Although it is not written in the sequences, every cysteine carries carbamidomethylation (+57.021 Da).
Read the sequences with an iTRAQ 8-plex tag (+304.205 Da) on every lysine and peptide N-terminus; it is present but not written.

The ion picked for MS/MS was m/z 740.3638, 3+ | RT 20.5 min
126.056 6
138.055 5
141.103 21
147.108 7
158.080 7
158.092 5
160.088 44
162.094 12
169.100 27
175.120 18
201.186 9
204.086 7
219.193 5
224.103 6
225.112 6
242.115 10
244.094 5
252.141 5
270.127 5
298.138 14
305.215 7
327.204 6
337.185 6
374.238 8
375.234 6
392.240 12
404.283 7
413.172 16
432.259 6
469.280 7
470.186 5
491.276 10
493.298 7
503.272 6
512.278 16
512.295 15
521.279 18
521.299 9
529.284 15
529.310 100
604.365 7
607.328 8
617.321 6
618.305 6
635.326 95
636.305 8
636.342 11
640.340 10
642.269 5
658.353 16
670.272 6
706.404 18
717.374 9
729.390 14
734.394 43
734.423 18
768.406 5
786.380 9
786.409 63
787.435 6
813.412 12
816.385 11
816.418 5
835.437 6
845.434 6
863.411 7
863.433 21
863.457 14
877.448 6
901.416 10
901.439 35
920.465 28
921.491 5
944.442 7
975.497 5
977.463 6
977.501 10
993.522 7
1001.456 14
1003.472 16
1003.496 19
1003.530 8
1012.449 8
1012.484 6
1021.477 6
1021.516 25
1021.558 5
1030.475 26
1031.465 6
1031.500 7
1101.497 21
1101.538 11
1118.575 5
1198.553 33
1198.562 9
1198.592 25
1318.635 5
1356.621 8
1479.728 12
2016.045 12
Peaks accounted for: 175.120 [y1]; 375.234 [y3]; 432.259 [y4]; 529.310 [y5]; 658.353 [y6]; 729.390 [y7]; 786.409 [y8]; 901.439 [y9]; 1030.475 [y10]; 1101.497 [y11]; 1198.562 [y12]; 1356.621 [y14]; 392.240 [b1]; 521.279 [b2]; 635.326 [b3]; 734.394 [b4]; 863.433 [b5]; 920.465 [b6]; 1021.516 [b7]; 1118.575 [b8]; 1318.635 [b10]; 158.092 [y1-17]; 512.278 [y5-17]; 640.340 [y6-18]; 768.406 [y8-18]; 1012.484 [y10-18]; 503.272 [b2-18]; 617.321 [b3-18]; 618.305 [b3-17]; 717.374 [b4-17]; 845.434 [b5-18]; 1003.496 [b7-18]; 1101.538 [b8-17]; 493.298 [a2]; 607.328 [a3]; 706.404 [a4]; 224.103 [int PGS-18]; 242.115 [int PGS]; 244.094 [int EN]; 298.138 [int PAE]; 470.186 [int PAEDG]
Hits:
  SENVEGTPAEDGAEPGSLR | almost certain, 99%
Mods: only the fixed ones
Formula: C84[13C]7H147N26[15N]O37
Bond coverage: 17 of 18
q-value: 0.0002
Protein match: DNA topoisomerase 2-alpha (Top2a, Q01320)
Taxon: Mus musculus
Precursor neutral mass: 2218.070 Da
Residues the ladder does not order: S17-L18

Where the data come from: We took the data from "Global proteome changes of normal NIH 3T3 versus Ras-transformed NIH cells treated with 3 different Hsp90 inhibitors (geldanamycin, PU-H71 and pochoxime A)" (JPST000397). This one is from Mus musculus. Experimental condition: material: cultured fibroblast cells; time: 24 h treatment; medium: DMEM with 10% fetal bovine serum; mixed in run: normal NIH-3T3 and Ras-transformed NIH-3T3 cells treated with vehicle (DMSO), geldanamycin, PU-H71 or pochoxime A. Enzyme used for proteolysis: trypsin. Spectrometer: TripleTOF 5600.